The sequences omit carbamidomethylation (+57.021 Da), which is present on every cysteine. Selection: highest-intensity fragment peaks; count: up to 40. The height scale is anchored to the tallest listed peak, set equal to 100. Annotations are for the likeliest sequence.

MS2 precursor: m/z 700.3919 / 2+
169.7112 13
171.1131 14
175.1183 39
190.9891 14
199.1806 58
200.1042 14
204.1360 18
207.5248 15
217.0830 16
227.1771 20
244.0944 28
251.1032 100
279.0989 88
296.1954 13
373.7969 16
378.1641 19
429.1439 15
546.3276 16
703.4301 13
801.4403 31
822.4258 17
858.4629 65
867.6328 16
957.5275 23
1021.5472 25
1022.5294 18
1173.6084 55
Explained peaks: y1 +R at 175.1183, y7 at 801.4403, y8 +G at 858.4629, y9 +V at 957.5275, y11 +SE at 1173.6084, b2 +LL at 227.1771, b3-H2O at 296.1954, a2 at 199.1806
ID: LLSEVGLEALAER (confidence 90%)
PTMs: none
Formula: C61H106N16O21
Intensity explained: 39%
Bonds covered: 5 of 12
Protein: Uncharacterized ABC transporter ATP-binding protein Rv2326c (Rv2326c, P9WQI7)
Residues: 357-369
Protein's organism: Mycobacterium tuberculosis

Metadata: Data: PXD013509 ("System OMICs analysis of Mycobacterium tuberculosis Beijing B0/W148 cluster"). Sample source (organism): Mycobacterium tuberculosis. Cells grown statically in Middlebrook 7H9 with OADC, bead-beating lysis, SDS/DTT, 1D SDS-PAGE, in-gel trypsin digestion (fractionated or total load), C18 cleanup; nano-LC C18 with Q Exactive HF, data-dependent top-25 HCD. Cleaved with trypsin.